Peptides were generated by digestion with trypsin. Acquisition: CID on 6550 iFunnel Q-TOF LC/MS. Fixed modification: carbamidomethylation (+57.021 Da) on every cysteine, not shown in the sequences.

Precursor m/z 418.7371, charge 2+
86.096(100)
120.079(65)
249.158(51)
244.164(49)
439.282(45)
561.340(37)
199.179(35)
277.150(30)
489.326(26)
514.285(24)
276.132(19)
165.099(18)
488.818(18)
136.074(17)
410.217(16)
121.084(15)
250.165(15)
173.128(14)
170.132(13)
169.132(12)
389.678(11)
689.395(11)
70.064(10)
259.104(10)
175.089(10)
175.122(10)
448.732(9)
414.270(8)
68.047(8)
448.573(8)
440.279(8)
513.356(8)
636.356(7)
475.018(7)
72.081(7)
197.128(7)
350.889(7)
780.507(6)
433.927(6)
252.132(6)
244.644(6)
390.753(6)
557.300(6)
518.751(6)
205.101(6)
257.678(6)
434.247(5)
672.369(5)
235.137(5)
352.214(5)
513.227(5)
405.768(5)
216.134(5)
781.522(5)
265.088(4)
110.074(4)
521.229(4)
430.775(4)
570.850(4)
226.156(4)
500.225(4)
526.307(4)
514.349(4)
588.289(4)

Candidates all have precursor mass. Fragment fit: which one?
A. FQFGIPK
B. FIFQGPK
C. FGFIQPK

Answer: A
b and y ions matched to peaks: 5 for A, 2 for B and 3 for C.

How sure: 0.95
Peak annotations: y2 (244.164) | y4 (414.270) | y5 (561.340) | y6 (689.395) | b2 (276.132) | y2-H2O (226.156) | y6-NH3 (672.369) | b2-NH3 (259.104) | prec-NH3++ (410.217) | imm P (70.064) | imm L/I (86.096) | imm F (120.079) | imm F 13C (121.084)